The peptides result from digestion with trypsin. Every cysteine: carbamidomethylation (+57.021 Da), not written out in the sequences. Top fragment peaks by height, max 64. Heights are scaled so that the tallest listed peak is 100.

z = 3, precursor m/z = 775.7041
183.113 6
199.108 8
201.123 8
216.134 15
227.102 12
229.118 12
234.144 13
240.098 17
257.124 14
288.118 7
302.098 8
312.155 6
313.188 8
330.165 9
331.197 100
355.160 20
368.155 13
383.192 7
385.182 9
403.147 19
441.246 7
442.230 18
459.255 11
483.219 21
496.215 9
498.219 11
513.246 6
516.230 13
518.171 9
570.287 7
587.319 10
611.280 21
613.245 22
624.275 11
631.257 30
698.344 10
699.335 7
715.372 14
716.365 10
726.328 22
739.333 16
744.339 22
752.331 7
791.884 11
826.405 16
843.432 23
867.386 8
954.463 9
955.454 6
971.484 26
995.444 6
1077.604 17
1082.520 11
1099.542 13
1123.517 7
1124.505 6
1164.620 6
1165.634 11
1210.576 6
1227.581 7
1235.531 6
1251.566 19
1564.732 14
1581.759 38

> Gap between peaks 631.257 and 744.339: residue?
They sit 113.082 apart, and that matches leucine or isoleucine (L/I) (residue mass 113.084).

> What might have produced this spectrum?
LDTADDIPEQQQQQQQQPSK
Assignment confidence: very high

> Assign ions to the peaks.
234.144 -> y2 +SK; 331.197 -> y3 +P; 459.255 -> y4 +Q; 587.319 -> y5 +Q; 715.372 -> y6 +Q; 843.432 -> y7 +Q; 971.484 -> y8 +Q; 1099.542 -> y9 +Q; 1581.759 -> y13; 229.118 -> b2 +LD; 330.165 -> b3 +T; 516.230 -> b5 +AD; 631.257 -> b6 +D; 744.339 -> b7 +I; 216.134 -> y2-H2O; 313.188 -> y3-H2O; 441.246 -> y4-H2O; 442.230 -> y4-NH3; 570.287 -> y5-NH3; 698.344 -> y6-NH3; 826.405 -> y7-NH3; 954.463 -> y8-NH3; 1082.520 -> y9-NH3; 1210.576 -> y10-NH3; 1564.732 -> y13-NH3; 312.155 -> b3-H2O; 383.192 -> b4-H2O; 498.219 -> b5-H2O; 613.245 -> b6-H2O; 726.328 -> b7-H2O; 201.123 -> a2; 199.108 -> int(PE-CO); 227.102 -> int(PE); 257.124 -> int(QQ); 288.118 -> int(DTA); 302.098 -> int(ADD); 355.160 -> int(PEQ); 385.182 -> int(QQQ); 403.147 -> int(DTAD); 483.219 -> int(PEQQ); 611.280 -> int(PEQQQ); 739.333 -> int(PEQQQQ)

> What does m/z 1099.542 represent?
You are looking at y9 at m/z 1099.542, which corresponds to the last 9 residues (QQQQQQPSK), charge 1+.

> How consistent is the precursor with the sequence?
The m/z should be 775.7033 in theory, so the error is +1.0 ppm.

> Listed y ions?
y2, y3, y4, y5, y6, y7, y8, y9 and y13.

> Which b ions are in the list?
b2, b3, b5, b6 and b7.